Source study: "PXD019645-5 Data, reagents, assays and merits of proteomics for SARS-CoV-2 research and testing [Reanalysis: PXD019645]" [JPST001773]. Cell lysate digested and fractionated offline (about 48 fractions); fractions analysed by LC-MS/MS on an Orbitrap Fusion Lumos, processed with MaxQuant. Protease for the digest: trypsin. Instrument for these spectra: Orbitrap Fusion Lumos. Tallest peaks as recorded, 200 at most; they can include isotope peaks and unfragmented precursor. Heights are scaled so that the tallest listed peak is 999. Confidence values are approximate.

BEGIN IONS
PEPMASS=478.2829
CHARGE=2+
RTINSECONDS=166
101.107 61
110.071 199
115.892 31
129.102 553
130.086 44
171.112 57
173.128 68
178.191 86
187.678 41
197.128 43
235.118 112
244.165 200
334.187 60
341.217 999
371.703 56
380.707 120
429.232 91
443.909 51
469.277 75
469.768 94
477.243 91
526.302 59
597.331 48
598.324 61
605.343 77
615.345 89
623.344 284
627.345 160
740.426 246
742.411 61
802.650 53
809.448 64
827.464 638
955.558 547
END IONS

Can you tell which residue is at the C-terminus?
Lysine, symbol K.

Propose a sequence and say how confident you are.
KSLGTQPPK, 99%

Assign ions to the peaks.
101.107 -> a1 | 129.102 -> y1-H2O | 130.086 -> y1-NH3 | 171.112 -> internal LG | 244.165 -> y2 | 341.217 -> y3 | 469.277 -> y4 | 469.768 -> precursor-NH3 2+ | 597.331 -> b6-H2O | 615.345 -> b6 | 627.345 -> y6 | 740.426 -> y7 | 809.448 -> b8 | 827.464 -> y8 | 955.558 -> precursor

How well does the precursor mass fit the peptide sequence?
From the calculated m/z, 478.2822, an error of +1.5 ppm follows.

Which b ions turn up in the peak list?
b6 and b8.

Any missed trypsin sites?
Missed after K1; count 1.

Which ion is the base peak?
That peak, m/z 341.217, is y3: the last 3 residues (PPK), charge 1+.